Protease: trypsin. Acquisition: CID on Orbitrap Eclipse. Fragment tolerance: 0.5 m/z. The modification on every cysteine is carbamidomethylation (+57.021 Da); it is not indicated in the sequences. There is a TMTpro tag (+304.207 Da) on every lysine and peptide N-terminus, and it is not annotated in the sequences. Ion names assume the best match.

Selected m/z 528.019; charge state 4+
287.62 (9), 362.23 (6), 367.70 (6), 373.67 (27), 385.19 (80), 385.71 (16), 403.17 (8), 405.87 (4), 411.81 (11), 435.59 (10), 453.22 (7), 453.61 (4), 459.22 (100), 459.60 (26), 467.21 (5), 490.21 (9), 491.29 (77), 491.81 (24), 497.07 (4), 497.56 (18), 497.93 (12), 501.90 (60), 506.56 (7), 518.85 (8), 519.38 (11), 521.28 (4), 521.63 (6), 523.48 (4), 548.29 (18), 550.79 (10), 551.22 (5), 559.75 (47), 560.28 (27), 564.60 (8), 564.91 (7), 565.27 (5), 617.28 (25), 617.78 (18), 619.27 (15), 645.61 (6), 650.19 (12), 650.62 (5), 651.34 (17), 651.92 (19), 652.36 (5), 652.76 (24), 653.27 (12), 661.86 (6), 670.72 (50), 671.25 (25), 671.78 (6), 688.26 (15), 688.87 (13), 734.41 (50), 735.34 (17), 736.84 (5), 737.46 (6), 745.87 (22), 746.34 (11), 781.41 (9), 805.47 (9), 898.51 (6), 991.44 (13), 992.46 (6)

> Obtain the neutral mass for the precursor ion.
The value is 2108.047 Da, the product of (m/z − 1.00728) and 4.

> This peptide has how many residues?
Residue count: 16.

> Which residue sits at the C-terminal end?
R, that is, arginine.

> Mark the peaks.
362.23: b1 | 373.67: y9 3+ | 385.19: y6 2+ | 459.22: y12 3+ | 491.29: y8 2+ | 548.29: b2 | 559.75: y9 2+ | 564.60: b8 2+ | 617.28: y10 2+ | 619.27: b3 | 652.76: y11 2+ | 670.72: b10 2+ | 688.26: y12 2+ | 734.41: b4 | 735.34: b4 iso1 | 745.87: y13 2+ | 781.41: y14 2+ | 805.47: b5 | 991.44: b7 | 992.46: b7 iso1

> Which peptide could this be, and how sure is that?
GWADAADHPDLNNRPR, 0.99

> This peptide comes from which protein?
Release factor glutamine methyltransferase (prmC, A0A291QG45), residues 269 to 284.

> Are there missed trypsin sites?
None were missed.